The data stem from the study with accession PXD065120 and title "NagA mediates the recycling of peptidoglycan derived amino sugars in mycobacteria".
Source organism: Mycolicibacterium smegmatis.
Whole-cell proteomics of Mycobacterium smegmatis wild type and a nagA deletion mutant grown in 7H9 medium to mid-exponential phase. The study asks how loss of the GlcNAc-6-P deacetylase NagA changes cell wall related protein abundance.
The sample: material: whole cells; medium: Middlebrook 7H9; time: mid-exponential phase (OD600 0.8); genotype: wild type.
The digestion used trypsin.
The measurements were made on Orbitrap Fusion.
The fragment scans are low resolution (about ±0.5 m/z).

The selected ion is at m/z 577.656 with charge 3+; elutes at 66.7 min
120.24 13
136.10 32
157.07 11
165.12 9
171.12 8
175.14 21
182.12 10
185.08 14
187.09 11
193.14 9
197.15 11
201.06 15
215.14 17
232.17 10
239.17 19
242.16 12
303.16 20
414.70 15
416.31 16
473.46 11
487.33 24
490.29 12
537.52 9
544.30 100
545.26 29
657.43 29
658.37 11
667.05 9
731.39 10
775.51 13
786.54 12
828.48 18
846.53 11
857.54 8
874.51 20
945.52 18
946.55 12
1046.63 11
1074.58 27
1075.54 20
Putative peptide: GYLRPSTVAELGALAGR
Confidence: confident, 99%
Calculated monoisotopic mass: 1729.9475 Da | Matched intensity: 70% | Protein: Aminotransferase class-III (MSMEG_5211, A0R2R8) | Location: 139-155 | Observed mass: 1729.946 Da | Stretches of unproven order: G1-R4, P5-T7
Identified fragments:
| m/z | ion |
|---|---|
| 175.14 | y1 |
| 232.17 | y2 |
| 303.16 | y3 |
| 416.31 | y4 |
| 487.33 | y5 |
| 544.30 | y6 |
| 657.43 | y7 |
| 786.54 | y8 |
| 857.54 | y9 |
| 490.29 | b4 |
| 775.51 | b7 |
| 874.51 | b8 |
| 945.52 | b9 |
| 473.46 | b9^2+ |
| 1074.58 | b10 |
| 215.14 | y2-NH3 |
| 828.48 | y16-H2O^2+ |
| 193.14 | a2 |
| 136.10 | immonium Y |
| 545.26 | y6 13C |
| 946.55 | b9 13C |
| 1075.54 | b10 13C |